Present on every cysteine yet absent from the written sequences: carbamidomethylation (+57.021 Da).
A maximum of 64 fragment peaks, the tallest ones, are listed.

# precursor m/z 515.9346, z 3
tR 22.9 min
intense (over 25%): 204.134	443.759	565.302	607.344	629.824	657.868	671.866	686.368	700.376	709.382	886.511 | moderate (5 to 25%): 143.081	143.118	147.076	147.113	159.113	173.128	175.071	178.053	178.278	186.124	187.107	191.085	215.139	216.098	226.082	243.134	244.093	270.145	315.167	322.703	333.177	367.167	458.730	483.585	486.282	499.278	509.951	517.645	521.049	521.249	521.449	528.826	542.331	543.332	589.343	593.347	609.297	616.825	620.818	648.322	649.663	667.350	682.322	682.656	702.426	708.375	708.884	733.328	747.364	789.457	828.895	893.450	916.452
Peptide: SSLENEPSLGRTQK - 0.99
Calculated monoisotopic mass: 1544.7794 Da | Bond coverage: 8 of 13 | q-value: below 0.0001 | Protein: N-acetyltransferase ESCO2 (ESCO2, Q56NI9) | Location: 222-235 | Protein's organism: Homo sapiens | Observed mass: 1544.782 Da | Residues the ladder does not order: N5-E6, G10-Q13
Interpreted peaks:
886.511  y8
629.824  y11(2+)
443.759  y8(2+)
686.368  y12(2+)
565.302  y10(2+)
620.818  y11-H2O(2+)
147.113  y1
270.145  b3-H2O
499.278  y9-H2O(2+)
175.071  b2
147.076  a2
789.457  y7
589.343  y5
702.426  y6

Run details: The study's record names Homo sapiens and Mus musculus. The peptides result from digestion with trypsin. Instrument used: Orbitrap Fusion Lumos. Fragmentation used: HCD.